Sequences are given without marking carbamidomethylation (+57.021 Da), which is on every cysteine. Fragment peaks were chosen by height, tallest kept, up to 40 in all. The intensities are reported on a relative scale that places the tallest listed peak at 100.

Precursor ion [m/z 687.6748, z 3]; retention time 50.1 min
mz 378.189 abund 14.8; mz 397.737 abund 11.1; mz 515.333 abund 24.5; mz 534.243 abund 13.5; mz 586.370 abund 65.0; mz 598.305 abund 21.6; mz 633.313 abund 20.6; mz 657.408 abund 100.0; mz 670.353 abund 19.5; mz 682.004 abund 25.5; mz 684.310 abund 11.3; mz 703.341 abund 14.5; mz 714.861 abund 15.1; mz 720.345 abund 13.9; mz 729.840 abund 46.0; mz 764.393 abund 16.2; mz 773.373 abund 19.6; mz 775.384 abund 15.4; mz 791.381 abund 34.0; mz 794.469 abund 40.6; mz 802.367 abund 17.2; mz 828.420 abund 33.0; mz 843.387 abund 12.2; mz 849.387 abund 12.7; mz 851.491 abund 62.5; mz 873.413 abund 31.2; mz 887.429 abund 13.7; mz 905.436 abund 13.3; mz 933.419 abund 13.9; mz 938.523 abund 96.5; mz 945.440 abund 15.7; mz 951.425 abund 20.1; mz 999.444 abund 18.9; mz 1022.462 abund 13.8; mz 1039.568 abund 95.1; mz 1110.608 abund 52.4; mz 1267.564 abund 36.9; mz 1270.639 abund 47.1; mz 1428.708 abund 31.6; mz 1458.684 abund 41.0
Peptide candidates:
  GPNHGAVSACATSGHAAGVALR (0.99)
Modified residues: only the fixed ones
Chemical formula: C84H137N31O28S
Explained intensity: 77%
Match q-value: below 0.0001
What each peak is: 657.408 [y7] | 938.523 [y10] | 1039.568 [y11] | 586.370 [y6] | 851.491 [y9] | 1110.608 [y12] | 1270.639 [y13] | 794.469 [y8] | 1267.564 [b14] | 791.381 [b9] | 828.420 [y18^2] | 1428.708 [y15] | 682.004 [precursor-17^3] | 515.333 [y5] | 598.305 [y19^3] | 633.313 [b7] | 951.425 [b10] | 773.373 [b9-18] | 802.367 [b18^2] | 764.393 [y16^2] | 714.861 [y15^2] | 720.345 [b8] | 1022.462 [b11] | 534.243 [b6] | 843.387 [b19-17^2] | 397.737 [y8^2]

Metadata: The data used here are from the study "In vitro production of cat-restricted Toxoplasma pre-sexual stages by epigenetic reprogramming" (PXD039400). Organisms in this study: Homo sapiens and Toxoplasma gondii RH. Recorded for this sample: strain: RH AP2XII-1 mAID / AP2XI-2 mAID; material: infected human foreskin fibroblast cells; genotype: AP2XII-1 and AP2XI-2 conditional double knockdown (auxin-inducible degron); treatment: indole-3-acetic acid (AP2 depletion); time: 48 h; medium: DMEM with 10% fetal bovine serum. Peptides were generated by digestion with trypsin. Measured on Q Exactive HF.